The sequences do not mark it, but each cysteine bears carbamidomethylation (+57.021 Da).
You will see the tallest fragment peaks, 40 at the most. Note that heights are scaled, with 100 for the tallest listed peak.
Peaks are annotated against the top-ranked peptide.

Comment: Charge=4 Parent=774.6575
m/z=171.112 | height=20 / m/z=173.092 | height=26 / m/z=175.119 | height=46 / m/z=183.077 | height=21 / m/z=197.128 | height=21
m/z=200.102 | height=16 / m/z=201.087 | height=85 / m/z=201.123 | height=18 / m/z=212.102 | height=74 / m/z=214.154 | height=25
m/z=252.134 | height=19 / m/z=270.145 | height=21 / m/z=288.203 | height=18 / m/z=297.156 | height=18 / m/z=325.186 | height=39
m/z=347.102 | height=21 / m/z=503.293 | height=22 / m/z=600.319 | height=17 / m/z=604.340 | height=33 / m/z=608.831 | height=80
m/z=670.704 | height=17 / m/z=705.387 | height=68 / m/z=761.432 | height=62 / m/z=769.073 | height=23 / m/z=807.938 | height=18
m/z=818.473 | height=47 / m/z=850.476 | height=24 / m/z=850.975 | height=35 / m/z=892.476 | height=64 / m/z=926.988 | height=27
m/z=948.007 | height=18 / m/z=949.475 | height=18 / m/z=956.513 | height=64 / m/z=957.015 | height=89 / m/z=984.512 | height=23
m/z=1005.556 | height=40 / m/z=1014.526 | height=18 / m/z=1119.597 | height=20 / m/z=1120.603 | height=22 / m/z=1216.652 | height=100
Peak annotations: 171.112 = b2 | 175.119 = y1 | 252.134 = internal-PTA-H2O | 270.145 = internal-PTA | 288.203 = y2 | 347.102 = internal-CAD | 503.293 = y4 | 604.340 = y5 | 705.387 = y6 | 818.473 = y7 | 850.476 = y15(2+) | 850.975 = y15(2+) isotope | 948.007 = y17-NH3(2+) | 956.513 = y17(2+) | 957.015 = y17(2+) isotope
Call: GLPTALTLACADPDLGRDLQAQLTTTNLR - probable
Modified residues: only the fixed ones | Elemental formula: C131H223N39O45S | Intensity explained: 38% | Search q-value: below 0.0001 | Protein: Glycerol-3-phosphate dehydrogenase [NAD(P)+] (gpsA, Q5LLR6) | Residues: 140-168 | Order taken from the database: G1-L2, P3-D12, P13-D14, L15-Q22, T26-N27
Probably co-isolated: EAMPNLMTQMLLR (2+), giving 201.087 = b2 | 761.432 = y6 | 892.476 = y7 | 1005.556 = y8 | 1119.597 = y9 | 1216.652 = y10

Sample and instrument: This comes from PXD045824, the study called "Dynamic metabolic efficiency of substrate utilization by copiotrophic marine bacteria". The study covers Alteromonas macleodii and Ruegeria pomeroyi DSS-3. Recorded for this sample: strain: DSS-3; material: cells; medium: acetate. Protease: trypsin. The experiment used Orbitrap Fusion as its mass spectrometer.